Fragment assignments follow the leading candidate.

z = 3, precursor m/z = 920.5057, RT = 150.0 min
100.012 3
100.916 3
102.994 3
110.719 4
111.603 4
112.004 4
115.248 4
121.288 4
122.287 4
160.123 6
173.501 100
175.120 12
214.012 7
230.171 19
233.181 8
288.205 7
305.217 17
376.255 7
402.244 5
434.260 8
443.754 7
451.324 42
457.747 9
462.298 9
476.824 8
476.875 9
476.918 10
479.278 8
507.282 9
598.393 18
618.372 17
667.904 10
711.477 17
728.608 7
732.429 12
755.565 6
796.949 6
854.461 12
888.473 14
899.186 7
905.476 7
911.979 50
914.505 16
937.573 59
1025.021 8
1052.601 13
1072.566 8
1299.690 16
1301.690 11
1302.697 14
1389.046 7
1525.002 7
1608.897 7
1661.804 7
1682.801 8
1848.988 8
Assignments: 451.324 y(1) +K[+304.2071] | 598.393 y(2) +F | 711.477 y(3) +L | 937.573 y(5) +PE | 1052.601 y(6) +D | 434.260 b(1) +[+304.2071]-E | 462.298 b(3)²⁺ +GK[+304.2071] | 618.372 b(6)²⁺ +PTN | 667.904 b(7)²⁺ +V | 732.429 b(8)²⁺ +E | 796.949 b(9)²⁺ +E | 854.461 b(10)²⁺ +D | 911.979 b(11)²⁺ +D | 1025.021 b(13)²⁺ +PE | 1072.566 b(14)-H2O²⁺ | 914.505 parent-H2O³⁺ | 305.217 intact tag
Putative peptide: [+304.2071]-EGK[+304.2071]PTNVEEDDPELFK[+304.2071]
Posterior probability: 99%
Lower-ranked matches: none
Precursor error: +3.8 ppm
Share of listed intensity explained: 45%
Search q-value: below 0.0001
Taxon: Mus musculus
Residues whose order the peaks leave open: G2-K3, P4-N6, P12-E13

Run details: The sample was taken from Mus musculus. Protease for the digest: trypsin. Spectra were recorded on Orbitrap Fusion using HCD fragmentation.